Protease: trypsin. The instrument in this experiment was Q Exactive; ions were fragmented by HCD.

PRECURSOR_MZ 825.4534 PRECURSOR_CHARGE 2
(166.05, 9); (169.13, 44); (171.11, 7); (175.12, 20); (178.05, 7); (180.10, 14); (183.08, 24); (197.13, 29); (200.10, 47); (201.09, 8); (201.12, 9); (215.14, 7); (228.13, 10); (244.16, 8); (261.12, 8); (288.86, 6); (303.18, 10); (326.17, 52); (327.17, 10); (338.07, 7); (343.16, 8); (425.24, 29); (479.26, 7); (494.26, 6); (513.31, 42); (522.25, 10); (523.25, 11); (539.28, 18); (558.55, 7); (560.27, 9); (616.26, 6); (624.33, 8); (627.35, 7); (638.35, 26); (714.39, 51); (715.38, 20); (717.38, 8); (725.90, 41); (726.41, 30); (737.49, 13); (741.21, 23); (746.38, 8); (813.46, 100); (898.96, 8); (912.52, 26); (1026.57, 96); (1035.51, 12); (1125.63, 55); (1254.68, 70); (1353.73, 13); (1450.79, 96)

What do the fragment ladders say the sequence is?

In neutral form, the 2+ precursor at m/z 825.4534 has a mass of 1648.892 Da.

We read the y series from the C-terminus, starting from water plus a proton (19.018):
y1 175.12: +156.10 = R
y2 303.18: +128.06 = Q
y4 513.31: +210.13 = tentatively L/I + P, order unknown
y5 627.35: +114.04 = N
y6 714.39: +87.04 = S
y7 813.46: +99.07 = V
y8 912.52: +99.06 = V
y9 1026.57: +114.05 = N
y10 1125.63: +99.06 = V
y11 1254.68: +129.05 = E
y12 1353.73: +99.05 = V
y13 1450.79: +97.06 = P
From the final y ion to the full peptide (MH+): 199.11 = tentatively A + Q, order unknown

Stepping through the b ions from the N-terminus, beginning from a proton (1.007):
b2 200.10: +199.09 = tentatively A + Q, order unknown
b? 624.33: +424.23 = a gap of unknown composition

Result: [gap 199.09]PVEVNVVSN[gap 210.13]QR, incomplete where a mass is shown.

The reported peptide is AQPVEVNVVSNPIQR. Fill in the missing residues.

The gap of 199.09 is AQ, calculated 199.096.
The gap of 210.13 is PI, calculated 210.137.
Peptide mass: 1648.890 Da (calculated).

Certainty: confident, 99%
Peaks accounted for: [(169.13, "internal PV-CO"), (175.12, "y1"), (183.08, "b2-NH3"), (197.13, "internal PV"), (200.10, "b2"), (303.18, "y2"), (326.17, "internal PVE"), (343.16, "internal EVN"), (425.24, "internal PVEV"), (513.31, "y4"), (539.28, "internal PVEVN"), (624.33, "b6"), (627.35, "y5"), (638.35, "internal PVEVNV"), (714.39, "y6"), (717.38, "y13-NH3++"), (725.90, "y13++"), (813.46, "y7"), (912.52, "y8"), (1026.57, "y9"), (1125.63, "y10"), (1254.68, "y11"), (1353.73, "y12"), (1450.79, "y13")]